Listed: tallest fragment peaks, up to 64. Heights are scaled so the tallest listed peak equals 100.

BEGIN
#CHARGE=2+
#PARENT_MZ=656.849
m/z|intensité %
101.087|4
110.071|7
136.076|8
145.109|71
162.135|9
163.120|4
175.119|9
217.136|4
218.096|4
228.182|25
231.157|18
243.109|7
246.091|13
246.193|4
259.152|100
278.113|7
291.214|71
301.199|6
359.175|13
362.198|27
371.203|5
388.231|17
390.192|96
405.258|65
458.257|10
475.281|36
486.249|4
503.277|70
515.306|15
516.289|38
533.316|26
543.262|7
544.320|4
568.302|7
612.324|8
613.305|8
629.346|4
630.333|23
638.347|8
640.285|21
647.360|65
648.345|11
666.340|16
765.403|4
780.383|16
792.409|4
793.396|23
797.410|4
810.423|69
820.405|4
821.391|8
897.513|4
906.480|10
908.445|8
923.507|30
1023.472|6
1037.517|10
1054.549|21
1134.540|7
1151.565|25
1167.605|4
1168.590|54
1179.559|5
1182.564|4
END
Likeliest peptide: [iTRAQ4plex]-NMLYNQNK[iTRAQ4plex] 99%
PTMs: an iTRAQ 4-plex tag on the N-terminus and an iTRAQ 4-plex tag on K8; Molecular formula: C51[13C]6H93N15[15N]2O16S; Calculated mass: 1311.6849 Da; Cleavages seen: 7 of 7; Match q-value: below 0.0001; From protein: Long-chain-fatty-acid--CoA ligase ACSBG2 (Acsbg2, Q2XU92); Species: Mus musculus; Neutral mass: 1311.683 Da; Order not shown by the fragments: none
Identified fragments:
b1 259.15
b2 390.19
y1 291.21
tag ion 145.11
b3 503.28
y5 810.42
y4 647.36
y2 405.26
y3-NH3 516.29
a3 475.28
y6 923.51
a2 362.20
y3 533.32
y5-NH3 793.40
y4-NH3 630.33
y7 1054.55
a1 231.16
y2-NH3 388.23
b4 666.34
b5 780.38
y3-H2O 515.31
y6-NH3 906.48
y7-NH3 1037.52
a4 638.35
immonium Y 136.08
b6 908.45
int NQ 243.11
int YN 278.11
y4-H2O 629.35
b3-NH3 486.25

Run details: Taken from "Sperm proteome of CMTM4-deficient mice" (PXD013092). The biological material was derived from Mus musculus. Pooled sperm proteins reduced with DTT, alkylated with iodoacetamide, trypsin digested overnight, iTRAQ labelled; analysed on a Q Exactive. The sample: material: sperm; itraq mix: Cmtm4 knockout and wild type. Protease for the digest: trypsin. Spectra were acquired on Q Exactive.